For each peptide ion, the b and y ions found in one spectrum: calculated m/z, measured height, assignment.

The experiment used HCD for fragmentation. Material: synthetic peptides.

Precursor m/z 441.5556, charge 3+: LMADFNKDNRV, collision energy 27
118.09 1 y1
245.13 6 b2
316.18 2 y5 2+
373.20 6 y6 2+
388.23 26 y3
446.74 24 y7 2+
503.26 19 y4
504.25 23 y8 2+
539.77 100 y9 2+
605.29 73 y10 2+
631.35 15 y5
692.31 3 b6
745.40 17 y6
892.46 8 y7
1007.49 8 y8
1078.53 2 y9

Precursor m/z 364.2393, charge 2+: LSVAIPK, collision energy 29
147.11 5 y1
201.12 13 b2
244.17 100 y2
264.18 1 y5 2+
300.19 1 b3
357.25 7 y3
371.23 6 b4
428.29 12 y4
527.36 17 y5
614.39 32 y6

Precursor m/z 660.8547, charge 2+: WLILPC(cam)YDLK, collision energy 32
147.11 3 y1
260.20 8 y2
300.17 74 b2
375.22 4 y3
398.19 4 y6 2+
413.25 20 b3
454.73 1 y7 2+
526.34 2 b4
538.29 7 y4
698.32 6 y5
795.37 100 y6
908.45 37 y7
1021.54 39 y8
1134.62 9 y9

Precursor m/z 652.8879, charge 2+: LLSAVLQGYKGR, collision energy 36
175.12 11 y1
227.18 37 b2
232.14 11 y2
314.21 18 b3
385.24 9 b4
411.24 9 y7 2+
460.77 10 y8 2+
484.31 7 b5
496.29 2 y9 2+
523.30 6 y4
537.32 9 b10 2+
539.80 13 y10 2+
580.32 58 y5
596.35 7 y11 2+
708.38 61 y6
821.46 100 y7
920.53 39 y8
991.57 26 y9
1073.64 8 b10
1078.60 98 y10
1191.68 3 y11

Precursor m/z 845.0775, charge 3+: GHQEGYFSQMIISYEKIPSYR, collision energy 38
175.12 28 y1
195.09 71 b2
323.15 23 b3
452.19 14 b4
453.69 7 b8 2+
509.21 5 b5
522.27 100 y4
635.35 26 y5
672.27 26 b6
763.45 39 y6
819.34 18 b7
892.49 22 y7
906.37 9 b8
1034.43 18 b9
1055.55 21 y8
1142.58 60 y9
1165.47 17 b10
1255.67 41 y10
1368.75 16 y11
1499.79 6 y12

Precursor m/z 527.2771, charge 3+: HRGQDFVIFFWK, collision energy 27
147.11 34 y1
240.13 6 b4 2+
297.64 66 b5 2+
333.19 26 y2
370.71 10 y5 2+
371.17 86 b6 2+
420.71 100 b7 2+
477.25 45 b8 2+
480.26 30 y3
550.79 26 b9 2+
551.29 25 y8 2+
594.27 15 b5
624.32 13 b10 2+
627.33 64 y4
740.41 68 y5
741.34 21 b6
839.48 21 y6
840.41 22 b7
986.55 9 y7

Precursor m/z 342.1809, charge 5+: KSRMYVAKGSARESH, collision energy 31
156.08 100 y1
229.45 2 y6 3+
243.11 11 y2
252.14 2 b4 2+
264.63 2 y4 2+
291.15 3 y8 3+
300.15 8 y5 2+
314.83 4 y9 3+
333.67 4 b5 2+
343.66 20 y6 2+
370.20 2 b10 3+
372.18 79 y7 2+
383.21 6 b6 2+
436.22 20 y8 2+
471.74 13 y9 2+
528.25 4 y4
590.32 5 b11 2+
599.29 8 y5
666.34 3 b5
686.32 5 y6
743.34 41 y7

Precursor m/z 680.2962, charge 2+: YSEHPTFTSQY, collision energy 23
182.08 71 y1
251.10 6 b2
310.14 48 y2
380.15 48 b3
397.17 27 y3
431.69 2 b7 2+
482.21 25 b8 2+
498.22 16 y4
517.20 41 b4
525.73 28 b9 2+
589.76 100 b10 2+
598.76 3 y10 2+
614.26 1 b5
645.29 8 y5
715.30 16 b6
746.34 2 y6
843.39 18 y7
862.37 57 b7
963.42 97 b8
980.45 3 y8
1050.45 72 b9
1109.49 3 y9
1178.51 77 b10
1196.52 5 y10

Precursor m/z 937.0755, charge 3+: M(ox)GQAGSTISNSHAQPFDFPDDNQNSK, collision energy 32
147.11 9 y1
205.06 31 b2
234.14 8 y2
333.12 100 b3
348.19 18 y3
404.16 29 b4
459.20 6 y8 2+
590.29 32 y5
705.32 29 y6
712.31 10 y12 2+
820.34 18 y7
880.39 7 y15 2+
917.40 98 y8
1024.44 24 y18 2+
1064.46 75 y9
1080.98 9 y19 2+
1131.51 17 y20 2+
1175.02 17 y21 2+
1179.49 16 y10
1203.53 45 y22 2+
1239.05 38 y23 2+
1423.61 86 y12

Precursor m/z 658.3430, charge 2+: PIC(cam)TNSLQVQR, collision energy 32
175.12 71 y1
211.14 34 b2
303.18 13 y2
371.17 21 b3
402.25 9 y3
473.26 8 y8 2+
530.30 19 y4
643.39 9 y5
673.30 13 b6
730.42 20 y6
844.46 29 y7
945.51 37 y8
1105.54 100 y9
1218.63 9 y10

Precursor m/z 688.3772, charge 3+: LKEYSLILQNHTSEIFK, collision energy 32
147.11 100 y1
204.14 6 y3 2+
242.19 65 b2
294.18 94 y2
371.23 59 b3
407.27 15 y3
431.23 7 y7 2+
488.25 7 y8 2+
534.29 7 b4
536.31 9 y4
552.28 13 y9 2+
608.82 44 y10 2+
621.32 11 b5
623.34 24 y5
665.36 33 y11 2+
670.37 20 b11 2+
721.90 14 y12 2+
734.41 21 b6
765.42 45 y13 2+
828.93 18 b14 2+
846.95 41 y14 2+
861.45 37 y7
885.48 10 b15 2+
911.47 92 y15 2+
975.49 49 y8
1103.55 33 y9
1216.63 58 y10
1329.72 18 y11
1529.83 10 y13

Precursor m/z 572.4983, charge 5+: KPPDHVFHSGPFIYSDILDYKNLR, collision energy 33
175.12 15 y1
226.15 10 b2
265.67 1 y4 2+
270.15 2 y6 3+
288.15 5 b5 2+
288.20 7 y2
320.17 1 b8 3+
337.68 2 b6 2+
347.21 26 y5 2+
349.18 2 b9 3+
368.19 9 b10 3+
400.54 2 b11 3+
402.25 29 y3
404.72 12 y6 2+
438.23 7 b4
449.56 2 b12 3+
461.26 31 y7 2+
467.25 1 y11 3+
479.75 9 b8 2+
487.25 1 b13 3+
517.80 33 y8 2+
523.26 9 b9 2+
530.34 27 y4
551.78 47 b10 2+
575.32 33 y9 2+
586.31 3 y14 3+
600.30 19 b11 2+
605.32 1 y15 3+
618.83 97 y10 2+
673.84 100 b12 2+
684.35 4 b18 3+
693.40 65 y5
700.36 64 y11 2+
730.38 26 b13 2+
756.91 8 y12 2+
808.43 90 y6
811.91 2 b14 2+
821.43 7 b7
912.94 2 b16 2+
921.52 68 y7
958.49 8 b8
1034.60 11 y8
1045.52 4 b9
1102.54 4 b10
1149.63 9 y9
1236.66 9 y10
1399.72 2 y11

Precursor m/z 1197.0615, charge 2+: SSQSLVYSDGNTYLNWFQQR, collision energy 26
175.12 14 y1
303.13 9 b3
303.18 18 y2
390.16 18 b4
431.24 34 y3
503.25 25 b5
578.30 47 y4
602.31 35 b6
764.38 37 y5
765.38 13 b7
852.41 4 b8
878.43 67 y6
896.41 7 y14 2+
967.44 3 b9
991.51 42 y7
1154.57 33 y8
1239.55 4 b12
1255.62 24 y9
1369.66 12 y10
1426.69 42 y11
1541.71 41 y12
1628.75 81 y13
1629.74 16 b15
1791.81 100 y14
1890.88 33 y15